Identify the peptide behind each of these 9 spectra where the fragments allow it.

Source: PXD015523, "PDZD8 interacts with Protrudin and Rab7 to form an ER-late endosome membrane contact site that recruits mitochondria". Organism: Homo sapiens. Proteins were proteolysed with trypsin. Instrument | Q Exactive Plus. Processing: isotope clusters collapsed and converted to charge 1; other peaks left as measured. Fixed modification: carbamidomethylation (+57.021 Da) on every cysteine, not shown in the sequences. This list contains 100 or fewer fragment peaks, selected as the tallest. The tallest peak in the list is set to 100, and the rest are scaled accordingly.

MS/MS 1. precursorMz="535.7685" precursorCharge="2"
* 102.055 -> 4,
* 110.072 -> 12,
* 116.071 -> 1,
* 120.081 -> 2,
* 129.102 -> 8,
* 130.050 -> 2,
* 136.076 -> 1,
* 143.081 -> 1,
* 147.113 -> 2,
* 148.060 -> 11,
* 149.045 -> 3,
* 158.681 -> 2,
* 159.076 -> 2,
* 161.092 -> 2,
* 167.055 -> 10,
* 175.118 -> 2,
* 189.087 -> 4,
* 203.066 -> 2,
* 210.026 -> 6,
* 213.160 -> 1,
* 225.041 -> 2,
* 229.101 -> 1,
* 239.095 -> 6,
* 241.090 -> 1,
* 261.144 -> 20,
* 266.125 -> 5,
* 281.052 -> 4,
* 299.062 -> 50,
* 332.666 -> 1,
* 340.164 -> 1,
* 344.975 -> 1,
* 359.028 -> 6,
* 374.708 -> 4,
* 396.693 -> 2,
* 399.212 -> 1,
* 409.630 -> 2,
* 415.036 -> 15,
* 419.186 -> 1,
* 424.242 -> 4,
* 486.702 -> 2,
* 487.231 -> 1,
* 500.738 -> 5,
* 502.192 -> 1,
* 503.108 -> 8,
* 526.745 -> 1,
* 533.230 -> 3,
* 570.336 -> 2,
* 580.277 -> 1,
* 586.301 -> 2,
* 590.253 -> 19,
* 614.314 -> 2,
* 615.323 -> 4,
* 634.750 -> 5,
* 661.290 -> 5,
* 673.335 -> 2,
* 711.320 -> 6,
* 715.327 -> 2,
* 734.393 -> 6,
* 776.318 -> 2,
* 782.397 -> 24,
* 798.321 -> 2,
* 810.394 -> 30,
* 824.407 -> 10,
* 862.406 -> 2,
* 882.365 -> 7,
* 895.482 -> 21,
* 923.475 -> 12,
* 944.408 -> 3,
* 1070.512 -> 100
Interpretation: HQKGEMVLE - 0.98
Elemental formula: C45H75N13O15S | Cleavages seen: 4 of 8 | Protein: Sphingolipid delta(4)-desaturase DES1 (DEGS1, O15121)
Identified fragments:
m/z 810.394: b7
m/z 782.397: a7
m/z 895.482: a8
m/z 261.144: y2
m/z 110.072: H immonium
m/z 923.475: b8
m/z 148.060: y1
m/z 711.320: b6
m/z 266.125: b2
m/z 102.055: E immonium
m/z 130.050: y1-H2O
m/z 396.693: b7-H2O^2

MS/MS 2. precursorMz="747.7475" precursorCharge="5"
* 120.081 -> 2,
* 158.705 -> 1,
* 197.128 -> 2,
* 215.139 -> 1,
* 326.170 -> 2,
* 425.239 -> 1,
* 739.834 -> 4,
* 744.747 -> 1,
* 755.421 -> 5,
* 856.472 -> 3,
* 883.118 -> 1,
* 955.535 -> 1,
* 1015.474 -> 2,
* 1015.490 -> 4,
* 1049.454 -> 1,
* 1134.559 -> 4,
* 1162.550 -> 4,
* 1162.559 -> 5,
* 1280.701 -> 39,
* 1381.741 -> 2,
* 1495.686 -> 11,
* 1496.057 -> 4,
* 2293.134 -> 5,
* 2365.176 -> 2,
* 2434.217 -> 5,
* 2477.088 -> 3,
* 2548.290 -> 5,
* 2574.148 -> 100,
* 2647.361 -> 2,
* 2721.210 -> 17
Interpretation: (+42.01)-TELPAPLSYFQNAQM(+15.99)SEDNHLSNTVRSQNDNR - 0.50
Identified fragments:
m/z 2574.148: y22
m/z 2721.210: y23
m/z 120.081: F immonium

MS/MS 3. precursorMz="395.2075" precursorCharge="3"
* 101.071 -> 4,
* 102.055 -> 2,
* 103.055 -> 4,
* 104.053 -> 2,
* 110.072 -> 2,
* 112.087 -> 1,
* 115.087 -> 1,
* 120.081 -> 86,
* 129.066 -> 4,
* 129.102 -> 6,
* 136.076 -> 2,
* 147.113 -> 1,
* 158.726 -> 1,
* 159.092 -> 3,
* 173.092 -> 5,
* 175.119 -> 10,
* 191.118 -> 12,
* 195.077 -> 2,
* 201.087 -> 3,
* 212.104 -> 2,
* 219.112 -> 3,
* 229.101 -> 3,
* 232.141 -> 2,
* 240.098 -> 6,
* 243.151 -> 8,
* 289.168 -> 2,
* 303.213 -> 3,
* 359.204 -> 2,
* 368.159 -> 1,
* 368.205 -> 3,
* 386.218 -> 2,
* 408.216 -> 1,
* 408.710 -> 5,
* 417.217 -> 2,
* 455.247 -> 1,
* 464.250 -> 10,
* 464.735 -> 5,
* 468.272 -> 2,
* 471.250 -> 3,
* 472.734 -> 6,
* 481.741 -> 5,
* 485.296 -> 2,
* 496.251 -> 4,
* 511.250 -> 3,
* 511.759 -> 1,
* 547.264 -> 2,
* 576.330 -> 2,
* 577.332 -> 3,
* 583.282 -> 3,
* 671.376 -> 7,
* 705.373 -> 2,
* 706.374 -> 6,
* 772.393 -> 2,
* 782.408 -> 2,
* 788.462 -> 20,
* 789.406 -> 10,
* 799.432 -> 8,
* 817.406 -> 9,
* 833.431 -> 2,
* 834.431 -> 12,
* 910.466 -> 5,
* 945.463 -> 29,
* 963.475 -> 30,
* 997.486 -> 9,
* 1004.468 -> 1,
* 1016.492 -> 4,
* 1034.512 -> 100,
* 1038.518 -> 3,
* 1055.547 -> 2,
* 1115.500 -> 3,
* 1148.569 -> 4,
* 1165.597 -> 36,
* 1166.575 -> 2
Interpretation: QQQQWPGRR - 0.90
Elemental formula: C50H78N20O14 | Cleavages seen: 6 of 8 | Protein: Kinesin light chain 1 (KLC1, Q07866)
Identified fragments:
m/z 464.250: y7^2
m/z 175.119: y1
m/z 799.432: y6
m/z 243.151: y4^2
m/z 671.376: y5
m/z 240.098: b2-NH3
m/z 910.466: y7-NH3
m/z 496.251: b8-H2O^2
m/z 101.071: a1
m/z 159.092: W immonium
m/z 1038.518: y8-NH3
m/z 782.408: y6-NH3
m/z 1055.547: y8
m/z 468.272: y4-NH3
m/z 485.296: y4
m/z 112.087: R-NH3 immonium
m/z 368.159: b3-NH3

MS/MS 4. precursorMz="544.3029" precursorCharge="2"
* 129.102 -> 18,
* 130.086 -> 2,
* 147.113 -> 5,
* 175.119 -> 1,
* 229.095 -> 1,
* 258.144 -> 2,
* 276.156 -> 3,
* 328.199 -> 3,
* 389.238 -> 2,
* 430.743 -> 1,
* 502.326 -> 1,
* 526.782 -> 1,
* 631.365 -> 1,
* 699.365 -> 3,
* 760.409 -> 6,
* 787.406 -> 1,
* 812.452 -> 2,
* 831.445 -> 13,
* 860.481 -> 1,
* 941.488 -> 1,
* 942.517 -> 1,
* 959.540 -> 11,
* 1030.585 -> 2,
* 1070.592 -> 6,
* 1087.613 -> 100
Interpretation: GAKAEEILEK - 0.99
Elemental formula: C47H82N12O17 | Cleavages seen: 9 of 9 | Protein: Large ribosomal subunit protein uL5 (RPL11, P62913)
Identified fragments:
m/z 129.102: y1-H2O
m/z 831.445: y7
m/z 959.540: y8
m/z 760.409: y6
m/z 147.113: y1
m/z 276.156: y2
m/z 328.199: b4
m/z 699.365: b7
m/z 258.144: y2-H2O
m/z 130.086: y1-NH3
m/z 389.238: y3
m/z 812.452: b8
m/z 1030.585: y9
m/z 941.488: b9
m/z 631.365: y5
m/z 942.517: y8-NH3
m/z 502.326: y4

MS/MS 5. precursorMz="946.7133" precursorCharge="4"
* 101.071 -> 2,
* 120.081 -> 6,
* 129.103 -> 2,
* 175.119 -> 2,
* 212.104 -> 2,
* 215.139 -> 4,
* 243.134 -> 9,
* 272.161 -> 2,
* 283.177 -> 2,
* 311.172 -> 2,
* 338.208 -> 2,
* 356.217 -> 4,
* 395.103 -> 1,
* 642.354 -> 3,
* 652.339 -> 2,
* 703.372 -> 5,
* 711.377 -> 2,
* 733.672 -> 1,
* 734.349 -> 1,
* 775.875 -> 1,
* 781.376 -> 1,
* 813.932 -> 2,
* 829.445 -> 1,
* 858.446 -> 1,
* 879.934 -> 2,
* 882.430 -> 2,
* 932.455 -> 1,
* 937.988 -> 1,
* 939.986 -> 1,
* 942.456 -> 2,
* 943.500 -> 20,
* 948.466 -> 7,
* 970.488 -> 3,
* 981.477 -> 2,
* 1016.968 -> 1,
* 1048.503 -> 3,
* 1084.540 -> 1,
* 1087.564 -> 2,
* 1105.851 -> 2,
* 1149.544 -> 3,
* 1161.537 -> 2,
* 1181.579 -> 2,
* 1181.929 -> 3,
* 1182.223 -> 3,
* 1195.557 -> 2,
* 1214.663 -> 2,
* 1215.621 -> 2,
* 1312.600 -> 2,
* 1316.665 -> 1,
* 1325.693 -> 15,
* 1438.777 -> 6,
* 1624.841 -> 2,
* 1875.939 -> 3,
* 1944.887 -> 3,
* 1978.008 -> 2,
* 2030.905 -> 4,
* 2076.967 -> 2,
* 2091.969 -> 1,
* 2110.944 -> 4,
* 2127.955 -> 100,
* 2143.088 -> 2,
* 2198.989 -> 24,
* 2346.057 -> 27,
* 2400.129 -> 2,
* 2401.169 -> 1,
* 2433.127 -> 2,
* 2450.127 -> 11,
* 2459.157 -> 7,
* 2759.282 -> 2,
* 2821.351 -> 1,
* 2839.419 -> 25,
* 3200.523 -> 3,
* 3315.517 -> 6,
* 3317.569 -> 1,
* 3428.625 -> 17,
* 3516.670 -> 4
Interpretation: ELILDLEKNEQLFAPSYTETHYTSSGNPQTTTR - 0.90
Elemental formula: C165H255N43O59 | Cleavages seen: 14 of 32 | Protein: Disintegrin and metalloproteinase domain-containing protein 19 (ADAM19, Q9H013)
Identified fragments:
m/z 2127.955: y19
m/z 2346.057: y21
m/z 2198.989: y20
m/z 3428.625: y30
m/z 1325.693: b11
m/z 243.134: b2
m/z 2459.157: y22
m/z 3315.517: y29
m/z 120.081: F immonium
m/z 1438.777: b12
m/z 703.372: y6
m/z 356.217: b3
m/z 215.139: a2
m/z 2030.905: y18
m/z 2110.944: y19-NH3
m/z 1048.503: y10
m/z 1149.544: y11
m/z 3200.523: y28
m/z 175.119: y1
m/z 711.377: b12-NH3^2
m/z 942.456: parent-NH3^4
m/z 101.071: Q immonium
m/z 1105.851: y29^3
m/z 1312.600: y12
m/z 338.208: b3-H2O
m/z 212.104: int(NP)
m/z 733.672: y20^3

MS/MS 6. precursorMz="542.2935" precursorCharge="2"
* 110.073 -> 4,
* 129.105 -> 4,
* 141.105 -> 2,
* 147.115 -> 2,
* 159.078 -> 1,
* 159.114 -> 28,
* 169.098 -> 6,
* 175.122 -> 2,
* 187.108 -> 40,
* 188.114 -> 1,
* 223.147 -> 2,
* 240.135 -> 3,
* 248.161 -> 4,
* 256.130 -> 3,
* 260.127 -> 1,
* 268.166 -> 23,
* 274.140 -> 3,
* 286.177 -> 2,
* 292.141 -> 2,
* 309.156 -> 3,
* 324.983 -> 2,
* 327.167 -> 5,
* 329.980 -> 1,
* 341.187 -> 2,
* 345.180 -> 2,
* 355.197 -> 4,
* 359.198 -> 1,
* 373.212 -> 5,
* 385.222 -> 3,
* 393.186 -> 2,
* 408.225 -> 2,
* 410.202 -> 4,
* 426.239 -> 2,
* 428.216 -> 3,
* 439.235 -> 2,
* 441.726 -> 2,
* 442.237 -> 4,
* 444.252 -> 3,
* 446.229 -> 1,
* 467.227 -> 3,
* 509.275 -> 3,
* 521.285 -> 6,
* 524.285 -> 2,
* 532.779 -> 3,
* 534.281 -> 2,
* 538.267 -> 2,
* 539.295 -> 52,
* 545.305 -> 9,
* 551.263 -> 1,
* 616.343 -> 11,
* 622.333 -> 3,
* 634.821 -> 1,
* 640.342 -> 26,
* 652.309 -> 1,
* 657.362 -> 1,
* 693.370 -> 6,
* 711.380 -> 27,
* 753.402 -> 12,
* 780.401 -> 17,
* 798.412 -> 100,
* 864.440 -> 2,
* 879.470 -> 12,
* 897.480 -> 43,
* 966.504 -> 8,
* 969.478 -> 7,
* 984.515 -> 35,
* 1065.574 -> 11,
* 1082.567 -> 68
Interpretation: VSVSATPGHTK - 0.99
Elemental formula: C46H78N14O16 | Cleavages seen: 10 of 10 | Protein: Large subunit GTPase 1 homolog (LSG1, Q9H089)
Identified fragments:
m/z 798.412: y8
m/z 539.295: y5
m/z 897.480: y9
m/z 187.108: b2
m/z 984.515: y10
m/z 159.114: a2
m/z 711.380: y7
m/z 640.342: y6
m/z 268.166: b3-H2O
m/z 780.401: y8-H2O
m/z 879.470: y9-H2O
m/z 966.504: y10-H2O
m/z 169.098: b2-H2O
m/z 521.285: y5-H2O
m/z 693.370: y7-H2O
m/z 373.212: b4
m/z 327.167: int(ATPG)
m/z 355.197: b4-H2O
m/z 248.161: y2
m/z 110.073: H immonium
m/z 442.237: y4
m/z 622.333: y6-H2O
m/z 385.222: y3
m/z 256.130: int(TPG)
m/z 274.140: int(SVS)
m/z 286.177: b3
m/z 345.180: int(SVSA)
m/z 426.239: b5-H2O
m/z 147.115: y1
m/z 393.186: int(TPGH)
m/z 292.141: int(PGH)
m/z 260.127: int(SAT)
m/z 188.114: b2+i
m/z 159.078: int(SA)

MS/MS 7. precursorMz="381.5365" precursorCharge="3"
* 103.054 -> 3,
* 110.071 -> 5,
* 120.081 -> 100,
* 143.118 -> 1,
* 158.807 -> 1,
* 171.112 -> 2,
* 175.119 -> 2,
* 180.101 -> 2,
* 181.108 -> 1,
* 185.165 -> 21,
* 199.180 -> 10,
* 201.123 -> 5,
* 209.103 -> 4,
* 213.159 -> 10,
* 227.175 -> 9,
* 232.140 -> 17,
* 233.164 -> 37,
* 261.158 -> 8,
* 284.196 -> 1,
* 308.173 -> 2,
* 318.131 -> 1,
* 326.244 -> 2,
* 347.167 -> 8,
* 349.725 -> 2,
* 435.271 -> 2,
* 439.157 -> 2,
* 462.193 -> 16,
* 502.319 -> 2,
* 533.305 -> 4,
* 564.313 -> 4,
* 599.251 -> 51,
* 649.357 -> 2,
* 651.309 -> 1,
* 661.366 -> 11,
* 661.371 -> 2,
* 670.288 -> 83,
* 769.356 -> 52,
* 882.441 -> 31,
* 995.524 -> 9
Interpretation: FLIVAHDDGR - 0.99
Elemental formula: C51H79N15O15 | Cleavages seen: 9 of 9 | Protein: Fascin (FSCN1, Q16658)
Identified fragments:
m/z 120.081: F immonium
m/z 670.288: y6
m/z 769.356: y7
m/z 599.251: y5
m/z 233.164: a2
m/z 882.441: y8
m/z 185.165: int(IV-CO)
m/z 232.140: y2
m/z 462.193: y4
m/z 199.180: int(LI-CO)
m/z 213.159: int(IV)
m/z 995.524: y9
m/z 227.175: int(LI)
m/z 261.158: b2
m/z 347.167: y3
m/z 110.071: H immonium
m/z 209.103: int(AH)
m/z 175.119: y1
m/z 171.112: int(VA)
m/z 326.244: int(LIV)
m/z 439.157: int(AHDD)
m/z 308.173: int(VAH)
m/z 181.108: int(AH-CO)
m/z 143.118: int(VA-CO)
m/z 284.196: int(IVA)

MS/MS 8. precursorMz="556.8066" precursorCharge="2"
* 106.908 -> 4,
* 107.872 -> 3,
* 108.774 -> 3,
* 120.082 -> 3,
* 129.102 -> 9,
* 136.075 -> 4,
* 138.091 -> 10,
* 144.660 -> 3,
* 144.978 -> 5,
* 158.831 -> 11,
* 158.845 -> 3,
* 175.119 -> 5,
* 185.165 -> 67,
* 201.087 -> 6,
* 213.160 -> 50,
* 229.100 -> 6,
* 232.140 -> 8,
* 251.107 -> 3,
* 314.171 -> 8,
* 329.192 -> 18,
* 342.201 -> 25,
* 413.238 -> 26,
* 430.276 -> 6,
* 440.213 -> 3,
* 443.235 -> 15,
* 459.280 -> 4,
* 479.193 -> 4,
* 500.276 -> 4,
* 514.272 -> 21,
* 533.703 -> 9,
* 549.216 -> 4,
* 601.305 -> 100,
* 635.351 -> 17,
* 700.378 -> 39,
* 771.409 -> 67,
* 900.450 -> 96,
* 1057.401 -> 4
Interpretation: VLEAVSANPGR - 0.99
Elemental formula: C47H81N15O16 | Cleavages seen: 9 of 10 | Protein: tRNA (guanine(26)-N(2))-dimethyltransferase (TRMT1, Q9NXH9)
Identified fragments:
m/z 601.305: y6
m/z 900.450: y9
m/z 185.165: a2
m/z 771.409: y8
m/z 213.160: b2
m/z 700.378: y7
m/z 413.238: b4
m/z 342.201: b3
m/z 514.272: y5
m/z 329.192: y3
m/z 443.235: y4
m/z 232.140: y2
m/z 314.171: int(LEA)
m/z 201.087: int(EA)
m/z 175.119: y1

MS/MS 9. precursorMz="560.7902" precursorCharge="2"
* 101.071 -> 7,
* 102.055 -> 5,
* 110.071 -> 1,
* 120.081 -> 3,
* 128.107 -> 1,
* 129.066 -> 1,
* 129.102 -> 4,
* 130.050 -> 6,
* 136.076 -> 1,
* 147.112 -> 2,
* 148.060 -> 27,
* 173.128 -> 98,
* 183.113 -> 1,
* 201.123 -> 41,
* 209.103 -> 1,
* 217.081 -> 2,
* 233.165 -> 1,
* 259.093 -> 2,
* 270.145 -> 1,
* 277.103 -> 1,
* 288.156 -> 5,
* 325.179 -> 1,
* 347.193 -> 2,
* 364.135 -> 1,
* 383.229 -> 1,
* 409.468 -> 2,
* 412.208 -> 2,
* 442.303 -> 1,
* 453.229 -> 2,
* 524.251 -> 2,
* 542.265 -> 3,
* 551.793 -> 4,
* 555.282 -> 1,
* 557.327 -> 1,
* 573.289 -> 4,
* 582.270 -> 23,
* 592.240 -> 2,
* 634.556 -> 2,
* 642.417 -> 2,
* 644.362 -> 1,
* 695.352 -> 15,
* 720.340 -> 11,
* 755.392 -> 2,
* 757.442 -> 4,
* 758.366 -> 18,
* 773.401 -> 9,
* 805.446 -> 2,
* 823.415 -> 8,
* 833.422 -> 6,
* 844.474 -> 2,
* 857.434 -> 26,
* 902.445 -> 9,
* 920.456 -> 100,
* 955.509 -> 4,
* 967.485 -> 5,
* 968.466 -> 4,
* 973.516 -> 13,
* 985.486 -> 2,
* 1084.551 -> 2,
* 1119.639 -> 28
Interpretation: SISLKLDSEE - 0.99
Elemental formula: C47H81N11O20 | Cleavages seen: 8 of 9 | Protein: Membrane-associated phosphatidylinositol transfer protein 1 (PITPNM1, O00562)
Identified fragments:
m/z 920.456: y8
m/z 173.128: a2
m/z 201.123: b2
m/z 148.060: y1
m/z 973.516: b9
m/z 720.340: y6
m/z 902.445: y8-H2O
m/z 833.422: y7
m/z 130.050: y1-H2O
m/z 288.156: b3
m/z 102.055: E immonium
m/z 757.442: b7
m/z 955.509: b9-H2O
m/z 259.093: y2-H2O
m/z 844.474: b8
m/z 217.081: int(SE)
m/z 642.417: b6
m/z 592.240: y5
m/z 364.135: y3
m/z 183.113: b2-H2O
m/z 277.103: y2
m/z 383.229: b4-H2O
m/z 442.303: int(ISLK)
m/z 270.145: b3-H2O